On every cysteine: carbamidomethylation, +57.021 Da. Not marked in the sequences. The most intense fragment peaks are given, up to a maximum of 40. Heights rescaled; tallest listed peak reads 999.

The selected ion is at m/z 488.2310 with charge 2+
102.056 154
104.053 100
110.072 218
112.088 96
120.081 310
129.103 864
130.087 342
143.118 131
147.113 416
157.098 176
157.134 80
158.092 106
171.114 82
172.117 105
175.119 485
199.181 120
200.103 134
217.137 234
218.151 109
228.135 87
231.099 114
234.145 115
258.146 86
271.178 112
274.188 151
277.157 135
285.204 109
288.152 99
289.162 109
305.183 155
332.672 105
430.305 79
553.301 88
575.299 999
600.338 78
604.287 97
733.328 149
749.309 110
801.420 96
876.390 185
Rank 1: VGEDPATMR
Match probability: 99%
Elemental formula: C39H66N12O15S
Calculated mass: 974.4491 Da
Bonds covered: 4 of 8
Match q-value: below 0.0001
Protein: Succinate dehydrogenase assembly factor 2, mitochondrial (NCU01343, Q1K7T3)
Location: 69-77
Order taken from the database: E3-D4, P5-M8
What each peak is:
102.056 imm E
104.053 imm M
112.088 imm R-NH3
129.103 a2
157.098 b2
158.092 y1-NH3
175.119 y1
258.146 a3
288.152 y5^2
575.299 y5
876.390 y8

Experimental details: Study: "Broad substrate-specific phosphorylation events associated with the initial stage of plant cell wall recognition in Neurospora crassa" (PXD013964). Species sampled: Neurospora crassa. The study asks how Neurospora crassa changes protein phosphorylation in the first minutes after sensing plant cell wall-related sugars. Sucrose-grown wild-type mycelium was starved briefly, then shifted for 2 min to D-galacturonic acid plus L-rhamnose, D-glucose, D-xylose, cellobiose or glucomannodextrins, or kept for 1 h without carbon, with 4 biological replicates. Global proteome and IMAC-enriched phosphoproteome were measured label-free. Sample conditions: strain: FGSC 2489; genotype: wild type; medium: Vogel's salts, pre-grown on 2% sucrose; treatment: cellobiose; dose: 0.5%; time: 2 minute. Protease for the digest: trypsin. The instrument in this experiment was Q Exactive.